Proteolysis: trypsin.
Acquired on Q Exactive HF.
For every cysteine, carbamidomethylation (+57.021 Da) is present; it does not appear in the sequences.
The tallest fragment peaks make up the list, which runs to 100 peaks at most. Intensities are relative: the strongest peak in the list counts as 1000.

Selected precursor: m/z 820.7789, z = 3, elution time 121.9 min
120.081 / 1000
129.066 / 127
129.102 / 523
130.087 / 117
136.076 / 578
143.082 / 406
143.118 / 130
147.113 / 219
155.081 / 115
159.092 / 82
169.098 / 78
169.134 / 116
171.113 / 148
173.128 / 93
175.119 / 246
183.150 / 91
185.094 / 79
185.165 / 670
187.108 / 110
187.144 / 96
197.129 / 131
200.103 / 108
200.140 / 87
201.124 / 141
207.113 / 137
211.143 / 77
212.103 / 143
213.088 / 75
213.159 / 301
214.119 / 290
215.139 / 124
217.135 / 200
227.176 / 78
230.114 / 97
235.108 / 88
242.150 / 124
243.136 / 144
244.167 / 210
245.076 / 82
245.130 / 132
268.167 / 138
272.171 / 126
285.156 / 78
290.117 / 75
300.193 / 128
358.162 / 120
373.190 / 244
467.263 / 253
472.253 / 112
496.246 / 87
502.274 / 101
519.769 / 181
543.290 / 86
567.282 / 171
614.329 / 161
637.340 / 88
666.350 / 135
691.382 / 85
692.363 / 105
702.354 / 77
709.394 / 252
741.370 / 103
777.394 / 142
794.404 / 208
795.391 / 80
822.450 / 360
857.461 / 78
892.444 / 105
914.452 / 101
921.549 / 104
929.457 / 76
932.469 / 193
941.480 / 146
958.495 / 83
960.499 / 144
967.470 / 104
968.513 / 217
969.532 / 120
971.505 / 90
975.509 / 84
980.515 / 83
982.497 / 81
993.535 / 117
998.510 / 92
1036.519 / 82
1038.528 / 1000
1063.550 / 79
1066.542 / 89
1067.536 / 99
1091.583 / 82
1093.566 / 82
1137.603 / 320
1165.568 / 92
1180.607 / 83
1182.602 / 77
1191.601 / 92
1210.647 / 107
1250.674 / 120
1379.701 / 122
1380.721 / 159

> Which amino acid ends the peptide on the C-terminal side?
K (lysine).

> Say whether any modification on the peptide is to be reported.
Yes. What should be reported: oxidation on M4.

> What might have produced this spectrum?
{"VLAM[Oxidation]APGLAQLEIVPFQVAAYDK": "99%"}

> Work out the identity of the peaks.
120.081 imm F | 129.102 y1-H2O | 130.087 y1-NH3 | 136.076 imm Y | 147.113 y1 | 185.165 a2 | 213.159 b2 | 242.150 int GLA | 268.167 int PGL | 290.117 int AM[Oxidation]A | 373.190 int PFQ | 467.263 int PGLAQ | 496.246 y4 | 502.274 b5 | 519.769 y9++ | 567.282 y5 | 614.329 int PFQVAA | 666.350 y6 | 794.404 y7 | 822.450 b9-H2O | 941.480 y8 | 968.513 b10 | 971.505 y18-NH3++ | 1038.528 y9 | 1137.603 y10 | 1210.647 b12 | 1250.674 y11 | 1379.701 y12

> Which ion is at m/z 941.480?
The ion at m/z 941.480 is y8, corresponding to the last 8 residues (FQVAAYDK), charge 1+.

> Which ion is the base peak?
The ion imm F gives the peak at m/z 120.081; it corresponds to the immonium ion of phenylalanine.

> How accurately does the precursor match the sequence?
Computed m/z 820.7784, giving +0.6 ppm error.